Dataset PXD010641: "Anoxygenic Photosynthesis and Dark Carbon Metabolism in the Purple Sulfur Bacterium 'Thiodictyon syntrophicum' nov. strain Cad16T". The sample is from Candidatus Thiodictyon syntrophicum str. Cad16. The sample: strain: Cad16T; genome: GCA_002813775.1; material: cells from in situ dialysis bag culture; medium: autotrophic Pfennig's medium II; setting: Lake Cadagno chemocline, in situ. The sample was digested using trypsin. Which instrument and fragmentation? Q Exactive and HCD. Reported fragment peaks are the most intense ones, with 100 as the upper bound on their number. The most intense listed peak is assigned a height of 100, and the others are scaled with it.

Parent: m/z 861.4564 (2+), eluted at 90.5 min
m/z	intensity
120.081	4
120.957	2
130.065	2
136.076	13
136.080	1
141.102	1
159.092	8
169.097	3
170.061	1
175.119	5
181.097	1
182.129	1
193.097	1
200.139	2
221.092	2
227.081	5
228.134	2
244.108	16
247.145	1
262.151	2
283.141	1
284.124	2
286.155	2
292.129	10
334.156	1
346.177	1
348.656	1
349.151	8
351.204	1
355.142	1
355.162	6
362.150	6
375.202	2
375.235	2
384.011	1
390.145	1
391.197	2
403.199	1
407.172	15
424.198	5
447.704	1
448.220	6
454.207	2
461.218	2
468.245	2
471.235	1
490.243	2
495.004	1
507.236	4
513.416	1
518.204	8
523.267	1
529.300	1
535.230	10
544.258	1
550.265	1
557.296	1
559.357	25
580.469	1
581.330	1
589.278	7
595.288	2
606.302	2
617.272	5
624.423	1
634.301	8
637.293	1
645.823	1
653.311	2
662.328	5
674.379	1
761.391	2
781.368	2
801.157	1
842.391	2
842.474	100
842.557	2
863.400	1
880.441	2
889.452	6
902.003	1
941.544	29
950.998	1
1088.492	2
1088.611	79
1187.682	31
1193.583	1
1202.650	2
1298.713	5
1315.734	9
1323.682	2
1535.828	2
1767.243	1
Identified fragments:
  842.474 y8
  1088.611 y10
  1187.682 y11
  941.544 y9
  559.357 y5
  244.108 b2
  407.172 b3
  136.076 imm Y
  535.230 b4
  292.129 internal-YQ
  1315.734 y12
  634.301 b5
  349.151 internal-GYQ
  159.092 imm W
  518.204 b4-NH3
  355.162 internal-PADA
  448.220 internal-GYQV
  1298.713 y12-NH3
  175.119 y1
  617.272 b5-NH3
  507.236 a4
  120.081 imm F
  169.097 internal-PA
  880.441 b7
  200.139 internal-QV-CO
  468.245 internal-PADAI
  781.368 b6
  391.197 internal-YQV
  606.302 a5
  375.202 internal-QVF
  262.151 y2
  284.124 internal-PAD
  228.134 internal-QV
  375.235 y3
  1535.828 y14
  221.092 internal-GY
  247.145 internal-VF
  674.379 y6
  193.097 internal-GY-CO
  141.102 internal-PA-CO
  581.330 internal-PADAII
Best match: WGYQVFVPADAIISR
Certainty: 99%
PTMs: none; Chemical formula: C82H120N20O21; Calculated mass: 1720.8937 Da; Precursor mass error: +2.6 ppm; Explained intensity: 82%; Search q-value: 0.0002